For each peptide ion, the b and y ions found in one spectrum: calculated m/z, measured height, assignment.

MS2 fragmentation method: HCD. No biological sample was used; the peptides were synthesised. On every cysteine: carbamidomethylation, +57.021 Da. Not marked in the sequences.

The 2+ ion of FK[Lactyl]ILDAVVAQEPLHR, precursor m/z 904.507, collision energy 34
- 175.119 [27] <y1>
- 312.178 [7] <y2>
- 348.192 [100] <b2>
- 425.262 [2] <y3>
- 461.276 [35] <b3>
- 522.315 [36] <y4>
- 574.360 [3] <b4>
- 651.357 [12] <y5>
- 689.387 [3] <b5>
- 760.424 [5] <b6>
- 779.416 [16] <y6>
- 850.453 [43] <y7>
- 859.492 [3] <b7>
- 949.521 [60] <y8>
- 1048.590 [34] <y9>
- 1119.627 [44] <y10>
- 1234.654 [55] <y11>
- 1347.738 [58] <y12>
- 1460.822 [45] <y13>

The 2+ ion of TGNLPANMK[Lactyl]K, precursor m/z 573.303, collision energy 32
- 147.113 [38] <y1>
- 159.076 [23] <b2>
- 273.119 [100] <b3>
- 347.229 [16] <y2>
- 380.705 [13] <y6++>
- 386.203 [14] <b4>
- 437.247 [2] <y7++>
- 478.269 [7] <y3>
- 500.250 [3] <b9++>
- 592.312 [9] <y4>
- 663.349 [8] <y5>
- 668.336 [19] <b7>
- 760.402 [95] <y6>
- 799.377 [2] <b8>
- 873.486 [9] <y7>
- 987.529 [3] <y8>
- 1044.551 [1] <y9>

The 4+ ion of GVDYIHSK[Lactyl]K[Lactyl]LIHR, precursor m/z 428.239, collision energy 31
- 156.593 [16] <y2++>
- 157.097 [91] <b2>
- 175.119 [85] <y1>
- 213.135 [14] <y3++>
- 269.677 [7] <y4++>
- 272.124 [4] <b3>
- 312.178 [77] <y2>
- 369.735 [7] <y5++>
- 388.228 [28] <y8+++>
- 425.262 [70] <y3>
- 425.923 [33] <y9+++>
- 469.793 [9] <y6++>
- 480.277 [7] <y10+++>
- 512.612 [3] <b12+++>
- 513.309 [69] <y7++>
- 518.619 [97] <y11+++>
- 538.346 [50] <y4>
- 551.642 [4] <y12+++>
- 581.838 [100] <y8++>
- 638.380 [50] <y9++>
- 719.912 [9] <y10++>
- 738.462 [21] <y5>
- 938.578 [7] <y6>
- 1025.610 [17] <y7>

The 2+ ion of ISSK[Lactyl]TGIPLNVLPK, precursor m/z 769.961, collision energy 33
- 147.113 [12] <y1>
- 201.123 [16] <b2>
- 244.166 [50] <y2>
- 288.155 [16] <b3>
- 357.250 [21] <y3>
- 456.318 [4] <y4>
- 570.361 [5] <y5>
- 589.319 [2] <b5>
- 646.341 [5] <b6>
- 683.445 [3] <y6>
- 713.419 [2] <y13++>
- 759.425 [5] <b7>
- 780.498 [100] <y7>
- 893.582 [9] <y8>
- 950.603 [46] <y9>
- 1051.651 [47] <y10>
- 1251.767 [5] <y11>
- 1338.799 [6] <y12>
- 1425.831 [3] <y13>

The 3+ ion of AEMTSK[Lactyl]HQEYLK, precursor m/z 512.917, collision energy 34
- 147.113 [100] <y1>
- 201.087 [71] <b2>
- 260.197 [19] <y2>
- 423.260 [14] <y3>
- 509.272 [13] <y7++>
- 552.303 [13] <y4>
- 552.788 [28] <y8++>
- 603.312 [48] <y9++>
- 668.832 [19] <y10++>
- 680.361 [35] <y5>
- 817.420 [40] <y6>
- 1017.536 [11] <y7>
- 1104.568 [15] <y8>
- 1205.616 [10] <y9>

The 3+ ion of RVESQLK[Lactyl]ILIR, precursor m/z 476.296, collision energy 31
- 175.119 [52] <y1>
- 256.177 [5] <b2>
- 257.689 [1] <y4++>
- 288.203 [40] <y2>
- 357.201 [3] <b6++>
- 357.747 [10] <y5++>
- 385.219 [16] <b3>
- 401.287 [43] <y3>
- 414.289 [7] <y6++>
- 457.259 [6] <b7++>
- 472.251 [15] <b4>
- 513.801 [1] <b8++>
- 514.371 [100] <y4>
- 600.310 [39] <b5>
- 713.394 [33] <b6>
- 714.487 [51] <y5>
- 827.571 [6] <y6>
- 913.510 [9] <b7>
- 1026.594 [3] <b8>

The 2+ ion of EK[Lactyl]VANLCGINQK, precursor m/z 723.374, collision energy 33
- 147.113 [19] <y1>
- 275.171 [13] <y2>
- 330.166 [100] <b2>
- 389.214 [76] <y3>
- 429.234 [30] <b3>
- 500.271 [5] <b4>
- 502.298 [10] <y4>
- 558.795 [4] <y10++>
- 559.320 [56] <y5>
- 614.314 [3] <b5>
- 727.398 [6] <b6>

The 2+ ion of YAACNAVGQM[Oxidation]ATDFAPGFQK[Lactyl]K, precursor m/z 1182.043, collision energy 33
- 147.113 [7] <y1>
- 235.108 [12] <b2>
- 347.229 [17] <y2>
- 622.356 [7] <y4>
- 776.430 [100] <y6>
- 847.467 [15] <y7>
- 994.536 [10] <y8>
- 1109.563 [7] <y9>
- 1210.610 [9] <y10>

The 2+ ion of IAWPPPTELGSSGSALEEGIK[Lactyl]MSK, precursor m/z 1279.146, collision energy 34
- 147.113 [27] <y1>
- 185.128 [16] <b2>
- 234.145 [52] <y2>
- 365.185 [51] <y3>
- 371.208 [11] <b3>
- 468.261 [31] <b4>
- 565.301 [100] <y4>
- 565.313 [100] <b5>
- 735.407 [46] <y6>
- 864.450 [36] <y7>
- 993.492 [31] <y8>
- 996.993 [9] <y19++>
- 1045.520 [92] <y20++>
- 1094.046 [64] <y21++>
- 1106.576 [17] <y9>
- 1264.645 [11] <y11>
- 1321.667 [21] <y12>
- 1408.699 [17] <y13>
- 1552.752 [20] <y15>
- 1665.836 [14] <y16>
- 1992.979 [12] <y19>
- 1992.991 [12] <b20>

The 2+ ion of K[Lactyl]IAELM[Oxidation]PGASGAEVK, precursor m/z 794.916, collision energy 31
- 147.113 [89] <y1>
- 246.181 [5] <y2>
- 314.207 [36] <b2>
- 385.245 [34] <b3>
- 408.217 [9] <y9++>
- 446.261 [1] <y4>
- 500.263 [2] <b9++>
- 503.282 [10] <y5>
- 514.287 [35] <b4>
- 590.314 [21] <y6>
- 627.371 [4] <b5>
- 718.373 [8] <y8>
- 721.863 [4] <b14++>
- 774.407 [4] <b6>
- 815.426 [100] <y9>
- 871.459 [3] <b7>
- 962.461 [8] <y10>
- 999.518 [3] <b9>
- 1075.545 [22] <y11>
- 1204.588 [27] <y12>
- 1214.609 [5] <b12>
- 1275.625 [66] <y13>
- 1388.709 [4] <y14>

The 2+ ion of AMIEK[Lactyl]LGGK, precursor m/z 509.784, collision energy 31
- 147.113 [17] <y1>
- 203.085 [58] <b2>
- 204.134 [7] <y2>
- 261.156 [33] <y3>
- 287.682 [1] <y5++>
- 316.169 [9] <b3>
- 323.167 [1] <b5++>
- 352.203 [2] <y6++>
- 374.240 [30] <y4>
- 408.220 [2] <b7++>
- 408.745 [16] <y7++>
- 474.265 [5] <y8++>
- 574.356 [31] <y5>
- 645.328 [3] <b5>
- 703.398 [65] <y6>
- 816.483 [100] <y7>
- 872.455 [1] <b8>
- 947.523 [4] <y8>

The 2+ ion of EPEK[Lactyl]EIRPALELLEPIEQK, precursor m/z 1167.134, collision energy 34
- 147.113 [20] <y1>
- 227.103 [34] <b2>
- 275.171 [31] <y2>
- 356.145 [72] <b3>
- 404.214 [26] <y3>
- 517.298 [5] <y4>
- 606.348 [13] <y10++>
- 614.351 [100] <y5>
- 739.398 [11] <b12++>
- 743.393 [12] <y6>
- 798.388 [6] <b6>
- 856.477 [6] <y7>
- 889.507 [6] <y15++>
- 954.489 [11] <b7>
- 1102.612 [7] <y18++>
- 1235.663 [6] <b10>
- 1364.706 [17] <b11>
- 1379.778 [5] <y12>
- 1477.790 [7] <b12>
- 1590.874 [27] <b13>
- 1719.916 [60] <b14>

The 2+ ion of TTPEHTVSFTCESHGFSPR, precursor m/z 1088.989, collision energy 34
- 175.119 [32] <y1>
- 272.172 [14] <y2>
- 359.204 [16] <y3>
- 506.272 [10] <y4>
- 563.294 [27] <y5>
- 566.257 [9] <b5>
- 667.305 [12] <b6>
- 787.385 [23] <y7>
- 853.405 [10] <b8>
- 874.894 [24] <y15++>
- 916.427 [13] <y8>
- 987.942 [15] <y17++>
- 1076.458 [24] <y9>
- 1177.505 [33] <y10>
- 1324.574 [22] <y11>
- 1411.606 [100] <y12>
- 1510.674 [56] <y13>
- 1611.722 [60] <y14>
- 1748.781 [10] <y15>